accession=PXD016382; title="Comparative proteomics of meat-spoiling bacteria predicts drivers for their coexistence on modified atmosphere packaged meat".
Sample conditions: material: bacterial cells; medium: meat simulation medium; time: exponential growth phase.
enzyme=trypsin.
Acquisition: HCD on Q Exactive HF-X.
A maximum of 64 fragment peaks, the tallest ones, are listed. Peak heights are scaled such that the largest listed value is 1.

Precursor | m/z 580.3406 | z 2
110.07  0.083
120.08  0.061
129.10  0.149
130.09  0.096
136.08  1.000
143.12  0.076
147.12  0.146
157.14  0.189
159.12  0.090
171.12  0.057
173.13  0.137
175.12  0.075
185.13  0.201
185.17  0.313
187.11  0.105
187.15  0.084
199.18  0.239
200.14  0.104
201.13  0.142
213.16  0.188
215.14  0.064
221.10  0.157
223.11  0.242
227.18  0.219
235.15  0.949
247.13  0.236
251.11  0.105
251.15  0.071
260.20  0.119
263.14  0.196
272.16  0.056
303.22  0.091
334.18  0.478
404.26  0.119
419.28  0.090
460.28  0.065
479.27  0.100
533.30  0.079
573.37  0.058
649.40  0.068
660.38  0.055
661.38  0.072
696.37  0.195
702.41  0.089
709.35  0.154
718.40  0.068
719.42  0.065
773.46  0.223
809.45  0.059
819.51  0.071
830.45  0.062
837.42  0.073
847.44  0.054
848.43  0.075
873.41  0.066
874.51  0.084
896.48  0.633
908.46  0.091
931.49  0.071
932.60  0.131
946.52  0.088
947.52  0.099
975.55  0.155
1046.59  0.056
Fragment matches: 129.10 is y1-H2O | 130.09 is y1-NH3 | 147.12 is y1 | 157.14 is a2 | 185.13 is b2 | 260.20 is y2 | 460.28 is y4 | 479.27 is y9-H2O 2+ | 573.37 is y5 | 702.41 is y6 | 773.46 is y7 | 975.55 is y9 | 1046.59 is y10
Peptide: LATTAEIAELK
Reliability: high, 90%
Molecular formula: C51H90N12O18
Theoretical neutral mass: 1158.6496 Da
Error: +14.7 ppm
Bond coverage: 8 of 10
Source protein: Phosphoribosylaminoimidazole-succinocarboxamide synthase (purC, A0A1D2K8F7)
Location: 142-152
Species: Brochothrix thermosphacta